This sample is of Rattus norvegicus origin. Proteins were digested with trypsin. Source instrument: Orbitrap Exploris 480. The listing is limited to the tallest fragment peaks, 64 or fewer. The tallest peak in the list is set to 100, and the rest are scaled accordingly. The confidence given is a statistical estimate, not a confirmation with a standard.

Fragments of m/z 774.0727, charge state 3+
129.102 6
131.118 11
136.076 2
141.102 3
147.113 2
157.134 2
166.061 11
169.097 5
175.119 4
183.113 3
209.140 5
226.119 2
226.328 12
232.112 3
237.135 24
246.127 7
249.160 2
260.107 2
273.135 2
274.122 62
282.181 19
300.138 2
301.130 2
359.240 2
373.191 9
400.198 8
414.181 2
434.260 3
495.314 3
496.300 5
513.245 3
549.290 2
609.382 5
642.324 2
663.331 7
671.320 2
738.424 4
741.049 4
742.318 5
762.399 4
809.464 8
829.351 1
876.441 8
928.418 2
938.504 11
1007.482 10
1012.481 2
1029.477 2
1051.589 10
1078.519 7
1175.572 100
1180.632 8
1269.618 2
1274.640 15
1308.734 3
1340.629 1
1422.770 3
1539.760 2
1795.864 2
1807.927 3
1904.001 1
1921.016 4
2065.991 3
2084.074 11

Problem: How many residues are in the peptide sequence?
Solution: Length: 19 residues.

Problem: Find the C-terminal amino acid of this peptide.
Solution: Arginine, R.

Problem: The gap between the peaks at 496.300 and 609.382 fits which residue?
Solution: The residue matching the gap of 113.082 is leucine or isoleucine (L/I), residue mass 113.084.

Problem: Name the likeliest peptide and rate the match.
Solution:
* VHYLEQQNKEIEAEIHALR	near certain, 99%

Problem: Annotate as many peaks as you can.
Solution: 237.135 b2, 2084.074 y17, 938.504 y8, 1051.589 y9, 1180.632 y10, 400.198 b3, 809.464 y7, 209.140 a2, 496.300 y4, 609.382 y5, 175.119 y1, 1921.016 y16, 741.049 y18+++, 738.424 y6, 1308.734 y11, 1422.770 y12, 1807.927 y15, 136.076 immonium Y, 1269.618 b10, 359.240 y3, 642.324 b5, 1012.481 b8, 1904.001 y16-NH3
Likely also present: LC[+57.0215]VPAMNVNDSVTK, charge 2, m/z 774.38; its peaks: 147.113 y1, 274.122 b2, 373.191 b3, 434.260 y4, 549.290 y5, 663.331 y6, 762.399 y7, 876.441 y8, 1007.482 y9, 1078.519 y10, 1175.572 y11, 1274.640 y12